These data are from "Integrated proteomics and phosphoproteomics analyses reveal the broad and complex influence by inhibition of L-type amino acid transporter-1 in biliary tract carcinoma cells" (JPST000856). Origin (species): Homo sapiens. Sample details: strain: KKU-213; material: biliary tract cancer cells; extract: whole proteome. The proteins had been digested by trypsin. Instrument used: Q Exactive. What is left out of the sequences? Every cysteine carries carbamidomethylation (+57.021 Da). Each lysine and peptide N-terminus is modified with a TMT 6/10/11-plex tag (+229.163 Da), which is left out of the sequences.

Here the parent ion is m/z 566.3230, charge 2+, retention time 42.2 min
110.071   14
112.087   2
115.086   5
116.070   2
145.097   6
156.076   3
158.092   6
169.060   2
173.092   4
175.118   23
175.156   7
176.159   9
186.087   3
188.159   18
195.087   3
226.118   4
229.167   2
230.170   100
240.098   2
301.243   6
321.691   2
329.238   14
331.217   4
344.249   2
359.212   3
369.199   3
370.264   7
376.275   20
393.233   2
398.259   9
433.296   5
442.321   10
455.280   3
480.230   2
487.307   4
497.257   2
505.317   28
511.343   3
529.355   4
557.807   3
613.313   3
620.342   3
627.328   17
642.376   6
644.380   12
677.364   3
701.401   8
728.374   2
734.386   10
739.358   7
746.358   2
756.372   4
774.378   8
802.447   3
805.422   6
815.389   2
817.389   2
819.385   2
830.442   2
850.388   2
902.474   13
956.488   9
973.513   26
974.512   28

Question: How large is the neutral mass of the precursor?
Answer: Multiplying (m/z − 1.00728) by 2 gives a neutral mass of 1130.631 Da.

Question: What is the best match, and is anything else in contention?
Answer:
1. PAGGDEK: 0.99

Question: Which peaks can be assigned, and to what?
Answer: 186.087 (AGG internal), 230.170 (whole tag), 370.264 (a2), 376.275 (y1), 398.259 (b2), 455.280 (b3), 487.307 (y2-H2O), 505.317 (y2), 557.807 (parent-NH3^2+), 620.342 (y3), 627.328 (b5), 677.364 (y4), 728.374 (a6), 734.386 (y5), 756.372 (b6), 805.422 (y6)

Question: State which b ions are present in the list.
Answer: b2, b3, b5 and b6.

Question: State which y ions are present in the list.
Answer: y1, y2, y3, y4, y5 and y6.

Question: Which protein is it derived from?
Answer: Proliferation marker protein Ki-67 (MKI67, P46013), residues 1179 to 1185.